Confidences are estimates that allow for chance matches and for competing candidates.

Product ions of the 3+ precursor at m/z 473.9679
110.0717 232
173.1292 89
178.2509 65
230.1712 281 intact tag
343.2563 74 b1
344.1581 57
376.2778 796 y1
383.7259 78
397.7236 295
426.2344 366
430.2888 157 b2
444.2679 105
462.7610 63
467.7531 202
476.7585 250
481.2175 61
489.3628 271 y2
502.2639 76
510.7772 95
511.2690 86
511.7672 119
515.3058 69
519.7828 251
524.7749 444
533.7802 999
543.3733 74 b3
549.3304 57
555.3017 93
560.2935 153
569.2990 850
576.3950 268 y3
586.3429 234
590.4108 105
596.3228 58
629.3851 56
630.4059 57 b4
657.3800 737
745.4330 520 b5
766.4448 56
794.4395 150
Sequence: (+229.16)-ISLSDVSIK(+229.16), probability 99%
Precursor error: +4.8 ppm; Explained intensity: 28%; Backbone bonds with an ion: 8 of 8; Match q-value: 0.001; From protein: CRISPR-associated protein, CT1132 family (Dhaf_3938, B8FSG4); Location: 38-46; Observed mass: 1418.882 Da

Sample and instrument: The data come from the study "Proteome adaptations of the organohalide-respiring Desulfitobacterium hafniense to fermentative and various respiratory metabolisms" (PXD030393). The sample analysed here came from Desulfitobacterium hafniense DCB-2. Conditions of this sample: strain: DCB-2; material: cells; extract: OFF-Gel peptide fraction; fraction: 05. Proteolysis was carried out with trypsin. Acquisition details: instrument Orbitrap Fusion Lumos, fragmentation HCD.